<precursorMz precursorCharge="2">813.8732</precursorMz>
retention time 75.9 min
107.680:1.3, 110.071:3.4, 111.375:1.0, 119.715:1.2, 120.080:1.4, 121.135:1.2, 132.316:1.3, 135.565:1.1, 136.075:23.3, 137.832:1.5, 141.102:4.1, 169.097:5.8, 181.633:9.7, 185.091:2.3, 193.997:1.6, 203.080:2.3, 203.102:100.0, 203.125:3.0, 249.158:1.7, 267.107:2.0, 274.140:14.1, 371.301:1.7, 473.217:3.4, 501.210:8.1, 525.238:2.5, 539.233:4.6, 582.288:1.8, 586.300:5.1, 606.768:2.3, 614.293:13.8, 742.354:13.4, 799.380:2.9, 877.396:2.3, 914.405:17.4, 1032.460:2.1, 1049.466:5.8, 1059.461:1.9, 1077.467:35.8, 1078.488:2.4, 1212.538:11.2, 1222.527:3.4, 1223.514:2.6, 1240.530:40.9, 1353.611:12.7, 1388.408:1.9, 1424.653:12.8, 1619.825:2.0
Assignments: 203.102 -> y2+ | 1240.530 -> b10+ | 1077.467 -> b9+ | 136.075 -> imm Y | 914.405 -> b8+ | 274.140 -> y3+ | 614.293 -> b5+ | 742.354 -> b6+ | 1424.653 -> b12+ | 1353.611 -> b11+ | 1212.538 -> a10+ | 501.210 -> b4+ | 1049.466 -> a9+ | 169.097 -> AP internal | 586.300 -> a5+ | 539.233 -> b9++ | 141.102 -> AP-CO internal | 110.071 -> imm H | 473.217 -> a4+ | 1222.527 -> b10-H2O+ | 799.380 -> b7+ | 1223.514 -> b10-NH3+ | 185.091 -> y2-H2O+ | 267.107 -> EH internal | 1059.461 -> b9-H2O+ | 120.080 -> imm F
Top hit: SFEHLQGDYYIAPS 99%
Mass error: -2.7 ppm | Share of listed intensity explained: 88% | Bond coverage: 9 of 13 | Neutral mass: 1625.732 Da | Stretches of unproven order: S1-H4, P13-S14

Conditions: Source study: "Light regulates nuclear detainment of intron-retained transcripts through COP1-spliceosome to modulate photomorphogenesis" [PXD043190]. In terms of species, the sample is from Arabidopsis thaliana. Conditions of this sample: genotype: DCS2 overexpression (YFP tag); treatment: immunoprecipitation bait DCS2 (YFP tag). Enzyme: trypsin. Note that the data were acquired on Orbitrap Fusion with HCD fragmentation.